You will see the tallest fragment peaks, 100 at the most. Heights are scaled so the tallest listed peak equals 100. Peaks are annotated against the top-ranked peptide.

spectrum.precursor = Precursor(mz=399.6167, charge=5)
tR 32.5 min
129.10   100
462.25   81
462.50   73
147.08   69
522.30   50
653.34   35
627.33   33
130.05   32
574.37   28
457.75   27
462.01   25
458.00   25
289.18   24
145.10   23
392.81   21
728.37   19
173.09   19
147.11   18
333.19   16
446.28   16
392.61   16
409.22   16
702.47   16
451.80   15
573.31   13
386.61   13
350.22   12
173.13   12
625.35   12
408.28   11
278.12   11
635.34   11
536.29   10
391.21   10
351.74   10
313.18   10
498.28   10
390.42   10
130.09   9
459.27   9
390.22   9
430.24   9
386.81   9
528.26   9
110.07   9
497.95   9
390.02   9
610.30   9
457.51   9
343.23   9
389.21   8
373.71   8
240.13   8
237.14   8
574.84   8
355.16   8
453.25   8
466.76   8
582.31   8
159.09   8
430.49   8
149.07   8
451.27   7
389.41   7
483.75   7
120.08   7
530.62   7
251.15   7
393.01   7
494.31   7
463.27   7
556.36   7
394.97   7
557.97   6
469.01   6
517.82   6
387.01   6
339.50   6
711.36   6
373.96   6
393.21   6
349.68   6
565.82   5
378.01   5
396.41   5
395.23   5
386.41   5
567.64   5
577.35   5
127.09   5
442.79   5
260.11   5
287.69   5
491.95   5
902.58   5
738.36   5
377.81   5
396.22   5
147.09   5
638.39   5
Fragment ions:
- 147.11: y1
- 333.19: y2
- 446.28: y3
- 574.37: y4
- 287.69: y4²⁺
- 702.47: y5
- 351.74: y5²⁺
- 408.28: y6²⁺
- 902.58: y7
- 451.80: y7²⁺
- 638.39: y10²⁺
- 497.95: y12³⁺
- 536.29: y13³⁺
- 260.11: b2
- 129.10: y1-H2O
- 130.09: y1-NH3
- 556.36: y4-H2O
- 343.23: y5-NH3²⁺
- 442.79: y7-H2O²⁺
- 565.82: y9-NH3²⁺
- 396.22: parent-NH3⁵⁺
- 159.09: immonium W
- 498.28: y12³⁺ 13C
Best candidate: MQKDSEKNMSIKKLWK - 0.99
Chemical formula: C87H148N24O25S2
Calculated monoisotopic mass: 1993.0489 Da
Precursor error: -0.9 ppm
Bond coverage: 11 of 15
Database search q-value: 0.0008
Source protein: 26S proteasome regulatory subunit 8 (PSMC5, P62195)
Species: Homo sapiens
Residues whose order the peaks leave open: M1-Q2, S5-E6, K7-M9

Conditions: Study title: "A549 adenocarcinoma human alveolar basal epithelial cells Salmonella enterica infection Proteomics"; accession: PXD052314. The study's record names Escherichia coli and Homo sapiens. Sample details: strain: A549; material: cells. Data were acquired on peptides that had not been treated with a protease. Fragmentation was carried out by HCD, with Orbitrap Exploris 480 as the instrument.